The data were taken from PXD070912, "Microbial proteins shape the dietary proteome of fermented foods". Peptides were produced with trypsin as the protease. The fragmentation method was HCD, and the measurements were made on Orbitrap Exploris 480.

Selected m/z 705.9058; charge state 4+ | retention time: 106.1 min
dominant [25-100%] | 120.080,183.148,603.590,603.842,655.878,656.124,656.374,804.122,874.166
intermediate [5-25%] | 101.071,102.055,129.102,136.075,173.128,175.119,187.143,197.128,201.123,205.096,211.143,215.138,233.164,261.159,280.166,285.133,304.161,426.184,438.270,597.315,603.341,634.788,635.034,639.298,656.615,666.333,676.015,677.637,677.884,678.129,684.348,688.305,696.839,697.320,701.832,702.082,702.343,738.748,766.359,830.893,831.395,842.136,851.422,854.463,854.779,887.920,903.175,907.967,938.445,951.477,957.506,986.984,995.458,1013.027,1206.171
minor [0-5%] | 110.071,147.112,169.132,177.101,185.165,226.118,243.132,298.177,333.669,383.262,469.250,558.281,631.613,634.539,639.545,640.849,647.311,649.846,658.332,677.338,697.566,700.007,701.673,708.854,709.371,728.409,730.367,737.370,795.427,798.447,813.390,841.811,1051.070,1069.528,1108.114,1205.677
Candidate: ISPLPVLKEIFRTDGEQALKFPPPK
Confidence in the match: highly likely, 90%
PTMs: none; Chemical formula: C133H214N32O35; Theoretical neutral mass: 2819.5949 Da; Precursor mass error: -0.3 ppm; Matched intensity: 44%; Bond coverage: 8 of 24; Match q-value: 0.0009; Order taken from the database: P5-V6, K8-F21
What each peak is: 101.071: Imm-Q, 102.055: Imm-E, 120.080: Imm-F, 129.102: y1-H2O, 147.112: y1, 173.128: a2, 201.123: b2, 280.166: b3-H2O, 298.177: b3, 438.270: y4, 631.613: y22⁴⁺, 655.878: y23⁴⁺, 656.124: y23⁴⁺ 13C, 656.374: y23⁴⁺ 13C2, 677.637: y24⁴⁺, 677.884: y24⁴⁺ 13C, 678.129: y24⁴⁺ 13C2, 738.748: y19³⁺, 804.122: y21³⁺, 841.811: y22³⁺, 874.166: y23³⁺, 903.175: y24³⁺, 1051.070: y18²⁺, 1205.677: y21²⁺, 1206.171: y21²⁺ 13C